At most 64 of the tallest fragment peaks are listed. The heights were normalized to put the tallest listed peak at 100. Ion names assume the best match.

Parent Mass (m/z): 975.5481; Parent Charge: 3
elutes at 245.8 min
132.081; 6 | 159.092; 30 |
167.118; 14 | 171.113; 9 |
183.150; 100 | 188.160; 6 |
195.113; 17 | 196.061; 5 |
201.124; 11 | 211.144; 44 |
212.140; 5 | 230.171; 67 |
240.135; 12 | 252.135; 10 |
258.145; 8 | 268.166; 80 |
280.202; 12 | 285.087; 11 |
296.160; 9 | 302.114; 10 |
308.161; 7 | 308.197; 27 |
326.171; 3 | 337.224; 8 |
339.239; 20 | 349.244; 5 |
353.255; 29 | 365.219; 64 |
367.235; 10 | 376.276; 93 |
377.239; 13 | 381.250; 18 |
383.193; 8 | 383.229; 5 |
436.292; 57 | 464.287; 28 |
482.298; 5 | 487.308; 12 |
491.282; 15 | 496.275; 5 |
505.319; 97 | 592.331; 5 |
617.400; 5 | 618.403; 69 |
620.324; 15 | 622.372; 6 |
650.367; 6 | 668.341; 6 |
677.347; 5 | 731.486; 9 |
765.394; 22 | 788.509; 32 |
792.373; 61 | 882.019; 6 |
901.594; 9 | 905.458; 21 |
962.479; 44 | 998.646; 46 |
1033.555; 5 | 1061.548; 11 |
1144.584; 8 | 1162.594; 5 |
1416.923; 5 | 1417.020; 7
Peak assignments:
376.276 y1+
505.319 y2+
618.403 y3+
731.486 y4+
788.509 y5+
901.594 y6+
998.646 y7+
882.019 y14++
377.239 b1+
491.282 b2+
620.324 b3+
677.347 b4+
792.373 b5+
905.458 b6+
962.479 b7+
1061.548 b8+
1162.594 b9+
487.308 y2-H2O+
1144.584 b9-H2O+
349.244 a1+
592.331 a3+
1033.555 a8+
167.118 int(PP-CO)
171.113 int(IG)
183.150 int(PL-CO)
195.113 int(PP)
201.124 int(VT)
211.144 int(PL)
240.135 int(GVT-H2O)
258.145 int(GVT)
268.166 int(PLG)
296.160 int(TPP)
302.114 int(WD)
308.197 int(PPL)
326.171 int(DPL)
365.219 int(PPLG)
367.235 int(PLGV)
381.250 int(PLGL)
383.193 int(DPLG)
464.287 int(PPLGV)
650.367 int(PPLGVW)
668.341 int(PLGVWD)
159.092 imm(W)
230.171 intact tag
Best match: [+229.1629]-FNEGDIGVTPPLGVWDPLGLIEK[+229.1629]
How sure: 0.99
Mods: a TMT 6/10/11-plex tag on the N-terminus and a TMT 6/10/11-plex tag on K23
Formula: C131[13C]8H216N28[15N]2O38
Theoretical neutral mass: 2923.6101 Da
Mass error: +4.2 ppm
Share of listed intensity explained: 83%
Backbone bonds with an ion: 16 of 22
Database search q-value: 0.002
Precursor neutral mass: 2923.622 Da
Cleavage: one end was not made by the enzyme
Order not fixed by the main ion series: P10-D16

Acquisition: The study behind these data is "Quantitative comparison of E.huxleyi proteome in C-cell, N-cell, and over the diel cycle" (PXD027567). Biological source: Emiliania huxleyi. The proteins underwent trypsin digestion. Note that the data were acquired on Q Exactive HF with HCD fragmentation.